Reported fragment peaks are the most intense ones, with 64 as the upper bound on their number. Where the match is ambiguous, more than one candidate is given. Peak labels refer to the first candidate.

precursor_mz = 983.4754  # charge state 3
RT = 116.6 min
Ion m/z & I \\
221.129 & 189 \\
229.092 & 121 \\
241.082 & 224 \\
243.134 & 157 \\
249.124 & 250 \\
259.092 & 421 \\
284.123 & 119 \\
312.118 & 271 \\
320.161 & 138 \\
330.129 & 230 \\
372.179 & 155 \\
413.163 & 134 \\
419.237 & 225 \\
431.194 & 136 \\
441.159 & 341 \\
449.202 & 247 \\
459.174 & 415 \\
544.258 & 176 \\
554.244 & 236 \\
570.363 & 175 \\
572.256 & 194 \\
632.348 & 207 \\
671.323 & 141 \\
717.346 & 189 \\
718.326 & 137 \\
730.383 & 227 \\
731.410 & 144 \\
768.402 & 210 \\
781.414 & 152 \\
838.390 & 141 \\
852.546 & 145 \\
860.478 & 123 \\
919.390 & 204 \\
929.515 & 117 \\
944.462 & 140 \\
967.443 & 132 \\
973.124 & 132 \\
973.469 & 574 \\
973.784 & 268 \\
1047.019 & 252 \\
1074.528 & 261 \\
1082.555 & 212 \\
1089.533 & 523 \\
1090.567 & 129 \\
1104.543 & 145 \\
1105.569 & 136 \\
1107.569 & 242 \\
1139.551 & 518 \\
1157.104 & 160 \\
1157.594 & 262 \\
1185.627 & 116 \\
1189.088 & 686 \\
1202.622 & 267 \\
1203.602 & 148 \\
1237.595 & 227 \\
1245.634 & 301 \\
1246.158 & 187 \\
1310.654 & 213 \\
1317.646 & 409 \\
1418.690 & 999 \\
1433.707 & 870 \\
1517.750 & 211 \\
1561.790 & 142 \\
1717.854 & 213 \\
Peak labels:
| m/z | ion |
|---|---|
| 570.363 | y6 |
| 730.383 | y7 |
| 973.469 | y9 |
| 1074.528 | y10 |
| 1237.595 | y11 |
| 1433.707 | y13 |
| 717.346 | y13++ |
| 1561.790 | y14 |
| 781.414 | y14++ |
| 1047.019 | y19++ |
| 1082.555 | y20++ |
| 1139.551 | y21++ |
| 1189.088 | y22++ |
| 1245.634 | y23++ |
| 330.129 | b3 |
| 459.174 | b4 |
| 572.256 | b5 |
| 671.323 | b6 |
| 1107.569 | y21-CH4SO++ |
| 1157.104 | y22-CH4SO++ |
| 312.118 | b3-H2O |
| 441.159 | b4-H2O |
| 554.244 | b5-H2O |
| 838.390 | b8-H2O |
| 544.258 | a5 |
| 241.082 | internal EE-H2O |
| 243.134 | internal EI |
| 259.092 | internal EE |
| 372.179 | internal EEI |
Assignment: EAEEIVNAM[Oxidation]IEAAKPVYTQDC[Carbamidomethyl]PLAAAK
Posterior probability: 95%
PTMs: oxidation on M9 and carbamidomethylation on C21; Molecular formula: C127H206N32O44S2; Precursor mass error: -8.9 ppm; Share of listed intensity explained: 53%; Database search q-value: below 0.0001; Protein match: Alanine--tRNA ligase (Aars1, G3IG23); Location: 651-677; Organism: Cricetulus griseus; Measured neutral mass: 2947.404 Da
Probable co-eluting peptide: TFAEVTDLDNEVNVMLR (2+, m/z 983.48): b2 249.124, b3 320.161, b4 449.202, y9 1089.533, y10 1202.622, y11 1317.646, y12 1418.690

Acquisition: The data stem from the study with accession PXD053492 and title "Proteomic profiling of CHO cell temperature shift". Sampled organism(s): Cricetulus griseus. Sample conditions: strain: CHO-K1 (monoclonal antibody producing); material: cells; medium: SFM-II; treatment: temperature shift to 31 °C. The proteins were cleaved with trypsin. Acquired on Orbitrap Eclipse with HCD.